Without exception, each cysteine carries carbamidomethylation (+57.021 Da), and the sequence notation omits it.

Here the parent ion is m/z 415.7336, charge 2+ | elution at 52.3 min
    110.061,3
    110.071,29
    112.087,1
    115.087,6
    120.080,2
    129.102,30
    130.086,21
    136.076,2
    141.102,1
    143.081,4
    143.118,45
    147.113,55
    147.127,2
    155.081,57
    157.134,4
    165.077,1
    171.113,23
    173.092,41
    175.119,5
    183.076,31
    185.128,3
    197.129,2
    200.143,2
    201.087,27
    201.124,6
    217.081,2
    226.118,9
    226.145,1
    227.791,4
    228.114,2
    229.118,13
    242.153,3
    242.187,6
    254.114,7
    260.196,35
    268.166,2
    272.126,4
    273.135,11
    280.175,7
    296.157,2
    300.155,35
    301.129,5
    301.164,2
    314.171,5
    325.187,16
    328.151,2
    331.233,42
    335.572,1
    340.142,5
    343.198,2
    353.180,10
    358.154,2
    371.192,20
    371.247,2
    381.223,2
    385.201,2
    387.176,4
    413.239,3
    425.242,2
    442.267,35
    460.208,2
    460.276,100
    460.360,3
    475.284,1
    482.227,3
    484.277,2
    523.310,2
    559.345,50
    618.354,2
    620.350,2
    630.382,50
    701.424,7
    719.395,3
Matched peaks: 147.113 is y1 +K | 260.196 is y2 +L | 331.233 is y3 +A | 460.276 is y4 +E | 559.345 is y5 +V | 280.175 is y5(2+) | 630.382 is y6 +A | 701.424 is y7 +A | 201.087 is b2 +EA | 272.126 is b3 +A | 371.192 is b4 +V | 129.102 is y1-H2O | 130.086 is y1-NH3 | 242.187 is y2-H2O | 442.267 is y4-H2O | 183.076 is b2-H2O | 254.114 is b3-H2O | 353.180 is b4-H2O | 482.227 is b5-H2O | 173.092 is a2 | 343.198 is a4 | 115.087 is internal AA-CO | 143.081 is internal AA | 143.118 is internal AV-CO | 157.134 is internal AL-CO | 171.113 is internal AV | 185.128 is internal AL | 201.124 is internal VE-CO | 229.118 is internal VE | 300.155 is internal AVE | 314.171 is internal EAL | 413.239 is internal VEAL
Peptide call: EAAVEALK (0.99)
Calculated monoisotopic mass: 829.4545 Da; Intensity explained: 78%; Backbone bonds with an ion: 7 of 7; Source protein: NAD(P)H dehydrogenase [quinone] 1 (Nqo1, Q64669)

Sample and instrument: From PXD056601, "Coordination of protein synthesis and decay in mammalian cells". The sample material stems from Mus musculus. Digestion of the proteins employed trypsin. The peptide ions were fragmented by HCD; the mass spectrometer was Orbitrap Exploris 480.